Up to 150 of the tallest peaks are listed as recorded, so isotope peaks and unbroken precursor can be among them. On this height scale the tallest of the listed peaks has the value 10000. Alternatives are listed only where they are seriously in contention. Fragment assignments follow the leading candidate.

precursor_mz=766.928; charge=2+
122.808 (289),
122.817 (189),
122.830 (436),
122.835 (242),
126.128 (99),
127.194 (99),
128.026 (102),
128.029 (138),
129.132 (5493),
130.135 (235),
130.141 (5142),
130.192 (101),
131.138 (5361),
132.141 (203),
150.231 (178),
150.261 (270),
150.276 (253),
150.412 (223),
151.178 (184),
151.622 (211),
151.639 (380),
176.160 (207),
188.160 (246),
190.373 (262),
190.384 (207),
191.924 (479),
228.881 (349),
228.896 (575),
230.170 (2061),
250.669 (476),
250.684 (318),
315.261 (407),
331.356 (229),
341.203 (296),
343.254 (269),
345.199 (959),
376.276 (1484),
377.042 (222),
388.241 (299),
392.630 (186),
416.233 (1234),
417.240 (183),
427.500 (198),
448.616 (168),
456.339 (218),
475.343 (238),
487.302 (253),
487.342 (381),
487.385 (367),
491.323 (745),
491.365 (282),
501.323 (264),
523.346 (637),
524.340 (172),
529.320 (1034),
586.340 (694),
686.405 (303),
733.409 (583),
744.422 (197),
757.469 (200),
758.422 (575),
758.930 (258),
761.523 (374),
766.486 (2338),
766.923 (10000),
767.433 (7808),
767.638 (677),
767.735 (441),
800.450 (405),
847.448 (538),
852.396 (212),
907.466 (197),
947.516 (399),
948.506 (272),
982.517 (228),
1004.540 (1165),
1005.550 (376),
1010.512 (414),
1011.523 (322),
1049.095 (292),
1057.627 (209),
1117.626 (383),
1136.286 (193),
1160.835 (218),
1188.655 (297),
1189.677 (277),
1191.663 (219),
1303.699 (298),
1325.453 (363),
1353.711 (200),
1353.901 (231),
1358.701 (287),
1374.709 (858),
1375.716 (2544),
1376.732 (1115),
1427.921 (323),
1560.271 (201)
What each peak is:
m/z 376.276: y1 +K[TMT6plex]
m/z 523.346: y2 +F
m/z 686.405: y3 +Y
m/z 800.450: y4 +N
m/z 947.516: y5 +F
m/z 1004.540: y6 +G
m/z 1117.626: y7 +I
m/z 1188.655: y8 +A
m/z 345.199: b1 +[TMT6plex]-D
m/z 416.233: b2 +A
m/z 529.320: b3 +I
m/z 586.340: b4 +G
m/z 733.409: b5 +F
m/z 847.448: b6 +N
m/z 1010.512: b7 +Y
m/z 388.241: a2
m/z 501.323: a3
m/z 982.517: a7
m/z 758.422: prec-17^2
m/z 230.170: whole tag
m/z 126.128: reporter ion
m/z 129.132: reporter ion
m/z 130.135: reporter ion
m/z 130.141: reporter ion
m/z 131.138: reporter ion
m/z 132.141: reporter ion 13C
m/z 417.240: b2 13C
m/z 758.930: prec-17^2 13C
m/z 1005.550: y6 13C
m/z 1011.523: b7 13C
Call: [TMT6plex]-DAIGFNYFK[TMT6plex] (prob. 99%)
Modifications: a TMT 6/10/11-plex tag on the N-terminus and a TMT 6/10/11-plex tag on K9; Molecular formula: C68[13C]8H111N13[15N]2O18; Share of listed intensity explained: 43%; Backbone bonds with an ion: 8 of 8; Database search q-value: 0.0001; Species: Lacticaseibacillus rhamnosus; Residues whose order the peaks leave open: none

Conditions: Sample organism: Lacticaseibacillus rhamnosus. Vesicles lysed in 8 M urea, reduced with DTT, alkylated with iodoacetamide, trypsin digested, C18 desalted, TMT 6-plex labelled and pooled; nano-LC on PepMap C18 50 cm, 180 min gradient, Orbitrap Exploris 480. Sample conditions: strain: BS-Pro-8 (KCTC 15876BP); material: bacterial vesicles (extracellular vesicles and cell-derived vesicles, pooled); method: TMT 6-plex, nano-LC C18, Orbitrap Exploris 480; tmt channels: extracellular vesicles and cell-derived vesicles. The proteins had been digested by trypsin. Fragmentation technique: HCD.